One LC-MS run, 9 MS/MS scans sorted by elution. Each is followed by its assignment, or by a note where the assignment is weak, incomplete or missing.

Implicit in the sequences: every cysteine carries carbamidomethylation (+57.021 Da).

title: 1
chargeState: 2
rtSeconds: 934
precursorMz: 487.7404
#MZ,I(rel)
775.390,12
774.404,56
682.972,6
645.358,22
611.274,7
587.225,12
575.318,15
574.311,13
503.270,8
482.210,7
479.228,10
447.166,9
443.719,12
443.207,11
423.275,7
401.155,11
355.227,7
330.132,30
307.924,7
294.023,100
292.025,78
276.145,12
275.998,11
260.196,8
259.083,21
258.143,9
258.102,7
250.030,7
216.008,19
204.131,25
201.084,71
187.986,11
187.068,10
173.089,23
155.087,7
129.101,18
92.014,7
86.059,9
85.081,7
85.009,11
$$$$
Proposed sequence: AEEAADIAGK (0.90)
Calculated mass: 973.4716 Da
Backbone bonds with an ion: 6 of 9
From protein: Succinate--CoA ligase [ADP-forming] subunit beta, mitochondrial (L484_005931, W9R0G6)
Protein positions: 101-110
Residues whose order the peaks leave open: A1-E2, I7-A8, G9-K10
Annotated peaks: 129.101 = y1-H2O, 173.089 = a2, 201.084 = b2, 204.131 = y2, 258.143 = y3-NH3, 330.132 = b3, 401.155 = b4, 443.207 = y9-H2O++, 443.719 = y9-NH3++, 479.228 = precursor-NH3++, 503.270 = y5, 574.311 = y6, 587.225 = b6, 645.358 = y7, 774.404 = y8

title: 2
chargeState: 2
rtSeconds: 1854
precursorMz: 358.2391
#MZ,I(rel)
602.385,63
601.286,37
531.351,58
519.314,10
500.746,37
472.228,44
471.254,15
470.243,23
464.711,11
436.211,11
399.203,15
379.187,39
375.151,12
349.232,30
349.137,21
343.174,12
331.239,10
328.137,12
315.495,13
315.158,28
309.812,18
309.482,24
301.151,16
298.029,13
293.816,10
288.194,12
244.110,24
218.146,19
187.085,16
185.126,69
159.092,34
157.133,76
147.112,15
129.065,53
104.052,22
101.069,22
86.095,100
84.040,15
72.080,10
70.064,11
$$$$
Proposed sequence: LASIIAK (0.60); alternatively anything else (0.40)
Annotated peaks: 86.095 = Imm-L/I, 147.112 = y1, 157.133 = a2, 185.126 = b2, 218.146 = y2, 331.239 = y3, 349.232 = precursor-H2O++, 531.351 = y5, 602.385 = y6

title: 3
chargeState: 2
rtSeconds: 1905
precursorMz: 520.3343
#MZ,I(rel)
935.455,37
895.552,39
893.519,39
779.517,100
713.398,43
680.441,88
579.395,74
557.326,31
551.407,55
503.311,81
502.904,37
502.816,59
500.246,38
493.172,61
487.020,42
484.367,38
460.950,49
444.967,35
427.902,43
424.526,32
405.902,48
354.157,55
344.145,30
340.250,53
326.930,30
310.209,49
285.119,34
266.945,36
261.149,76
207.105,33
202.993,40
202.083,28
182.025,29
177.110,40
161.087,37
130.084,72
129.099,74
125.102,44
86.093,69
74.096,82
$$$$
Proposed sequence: no reliable match

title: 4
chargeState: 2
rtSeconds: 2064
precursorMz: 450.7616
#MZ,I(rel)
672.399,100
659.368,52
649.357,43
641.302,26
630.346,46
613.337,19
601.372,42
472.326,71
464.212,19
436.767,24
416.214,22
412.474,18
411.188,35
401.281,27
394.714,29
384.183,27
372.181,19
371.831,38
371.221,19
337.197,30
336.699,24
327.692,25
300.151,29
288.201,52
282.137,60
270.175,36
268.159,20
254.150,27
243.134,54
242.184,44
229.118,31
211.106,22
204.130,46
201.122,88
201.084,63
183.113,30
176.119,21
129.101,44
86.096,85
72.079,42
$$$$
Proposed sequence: EVAEAIIR (0.99)
Calculated mass: 899.5076 Da
Backbone bonds with an ion: 5 of 7
Residues whose order the peaks leave open: E1-V2, I7-R8
Annotated peaks: 72.079 = Imm-V, 86.096 = Imm-L/I, 201.084 = internal-AE, 201.122 = a2, 211.106 = b2-H2O, 229.118 = b2, 288.201 = y2, 300.151 = b3, 327.692 = y6-H2O++, 336.699 = y6++, 401.281 = y3, 411.188 = b4-H2O, 472.326 = y4, 601.372 = y5, 672.399 = y6

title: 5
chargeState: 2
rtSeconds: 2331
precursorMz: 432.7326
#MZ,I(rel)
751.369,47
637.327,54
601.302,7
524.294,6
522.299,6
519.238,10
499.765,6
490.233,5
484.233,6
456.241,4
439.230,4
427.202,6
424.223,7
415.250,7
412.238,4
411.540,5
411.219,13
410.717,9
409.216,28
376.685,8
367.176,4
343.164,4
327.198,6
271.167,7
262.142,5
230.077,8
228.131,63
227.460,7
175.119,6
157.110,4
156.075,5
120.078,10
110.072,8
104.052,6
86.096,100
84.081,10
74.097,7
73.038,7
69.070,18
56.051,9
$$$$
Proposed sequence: INDLFSR (0.99)
Calculated mass: 863.4501 Da
Backbone bonds with an ion: 5 of 6
From protein: beta-glucosidase (L484_009351, W9RE06)
Protein positions: 60-66
Residues whose order the peaks leave open: F5-S6
Annotated peaks: 86.096 = Imm-L/I, 120.078 = Imm-F, 175.119 = y1, 228.131 = b2, 230.077 = internal-ND, 343.164 = b3, 409.216 = y3, 456.241 = b4, 522.299 = y4, 637.327 = y5, 751.369 = y6

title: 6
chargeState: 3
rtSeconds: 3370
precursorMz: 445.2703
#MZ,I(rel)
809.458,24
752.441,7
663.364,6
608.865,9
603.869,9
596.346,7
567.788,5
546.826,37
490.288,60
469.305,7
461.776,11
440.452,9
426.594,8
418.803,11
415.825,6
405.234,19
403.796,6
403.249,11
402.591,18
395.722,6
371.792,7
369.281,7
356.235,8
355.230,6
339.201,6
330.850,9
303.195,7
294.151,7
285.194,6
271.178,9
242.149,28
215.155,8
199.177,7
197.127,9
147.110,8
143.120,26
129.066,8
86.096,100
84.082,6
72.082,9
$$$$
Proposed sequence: GAILGLGGVGHVGVK (0.99)
Calculated mass: 1332.7878 Da
Backbone bonds with an ion: 9 of 14
From protein: Cinnamyl alcohol dehydrogenase (CAD1, A0A679C7U4)
Protein positions: 184-198
Residues whose order the peaks leave open: G1-A2, G8-V9, G10-V12, G13-V14
Annotated peaks: 72.082 = Imm-V, 84.082 = Imm-K-NH3, 86.096 = Imm-L/I, 129.066 = b2, 147.110 = y1, 242.149 = b3, 303.195 = y3, 355.230 = b4, 405.234 = y9++, 461.776 = y10++, 490.288 = y11++, 546.826 = y12++, 596.346 = y6, 752.441 = y8, 809.458 = y9

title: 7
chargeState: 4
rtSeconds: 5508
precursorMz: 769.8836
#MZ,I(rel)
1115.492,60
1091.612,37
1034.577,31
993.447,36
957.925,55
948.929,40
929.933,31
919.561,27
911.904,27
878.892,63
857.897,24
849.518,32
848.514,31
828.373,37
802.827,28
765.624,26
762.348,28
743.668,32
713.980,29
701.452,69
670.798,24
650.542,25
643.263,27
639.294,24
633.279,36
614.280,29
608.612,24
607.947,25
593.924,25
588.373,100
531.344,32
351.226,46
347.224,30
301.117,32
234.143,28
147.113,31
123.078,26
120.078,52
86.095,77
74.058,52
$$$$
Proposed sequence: DFHGSVEAFHVNTVDTTGAGDAFIGALLSK (0.90)
Calculated mass: 3075.4938 Da
Backbone bonds with an ion: 14 of 29
From protein: fructokinase (L484_003616, W9RP12)
Protein positions: 249-278
Residues whose order the peaks leave open: D1-N12, T13-D15, T17-G18, A26-L27
Annotated peaks: 86.095 = Imm-L/I, 120.078 = Imm-F, 147.113 = y1, 234.143 = y2, 347.224 = y3, 351.226 = y7++, 531.344 = y5, 588.373 = y6, 670.798 = b12++, 701.452 = y7, 743.668 = b22+++, 762.348 = b14-NH3++, 765.624 = precursor-NH3++++, 828.373 = b15++, 848.514 = y8, 849.518 = y8 isotope, 878.892 = b16++, 919.561 = y9, 948.929 = b18-H2O++, 957.925 = b18++, 993.447 = b19++, 1034.577 = y10, 1091.612 = y11

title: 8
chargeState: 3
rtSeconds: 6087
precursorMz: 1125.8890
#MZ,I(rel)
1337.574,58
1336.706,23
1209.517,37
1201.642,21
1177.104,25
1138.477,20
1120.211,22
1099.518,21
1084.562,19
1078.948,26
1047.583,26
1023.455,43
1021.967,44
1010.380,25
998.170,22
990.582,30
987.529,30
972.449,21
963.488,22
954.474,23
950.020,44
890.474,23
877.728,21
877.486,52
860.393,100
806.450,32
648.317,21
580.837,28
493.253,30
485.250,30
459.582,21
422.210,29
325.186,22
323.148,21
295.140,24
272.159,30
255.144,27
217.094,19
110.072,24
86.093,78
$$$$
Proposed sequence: none found

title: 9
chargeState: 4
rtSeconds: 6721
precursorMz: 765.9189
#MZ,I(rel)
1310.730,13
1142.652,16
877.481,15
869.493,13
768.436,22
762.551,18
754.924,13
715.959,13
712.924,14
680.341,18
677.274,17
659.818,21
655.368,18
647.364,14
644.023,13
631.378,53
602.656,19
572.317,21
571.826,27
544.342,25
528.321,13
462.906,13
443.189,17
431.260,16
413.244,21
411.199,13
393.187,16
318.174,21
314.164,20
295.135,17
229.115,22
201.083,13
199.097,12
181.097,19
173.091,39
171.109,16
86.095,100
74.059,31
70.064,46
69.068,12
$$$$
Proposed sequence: AEIVELITQLEAQNPTPAPTEALSLLNGK (0.90)
Calculated mass: 3059.6390 Da
Backbone bonds with an ion: 12 of 28
From protein: Plastid-lipid-associated protein (L484_014140, W9R965)
Protein positions: 123-151
Residues whose order the peaks leave open: A1-V4, E5-L6, Q9-A12, Q13-N14, P15-A18, P19-L23, N27-G28
Annotated peaks: 70.064 = Imm-P, 74.059 = y1++, 86.095 = Imm-L/I, 173.091 = a2, 318.174 = y3, 411.199 = internal-AQNP, 413.244 = b4, 431.260 = y4, 443.189 = internal-EAQN, 544.342 = y5, 571.826 = y11++, 631.378 = y6, 647.364 = y13-NH3++, 655.368 = b6, 754.924 = y15++, 768.436 = b7, 869.493 = b8, 1142.652 = y11, 1310.730 = b12

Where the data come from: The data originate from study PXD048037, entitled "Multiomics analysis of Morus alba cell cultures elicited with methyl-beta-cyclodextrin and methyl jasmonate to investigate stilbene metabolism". Species of origin: Morus alba. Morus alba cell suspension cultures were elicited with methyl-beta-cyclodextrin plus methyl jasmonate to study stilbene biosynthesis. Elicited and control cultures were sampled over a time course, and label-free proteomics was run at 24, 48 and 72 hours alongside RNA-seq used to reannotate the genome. Protease: trypsin. MS2 spectra: CID, acquired on 6550 iFunnel Q-TOF LC/MS.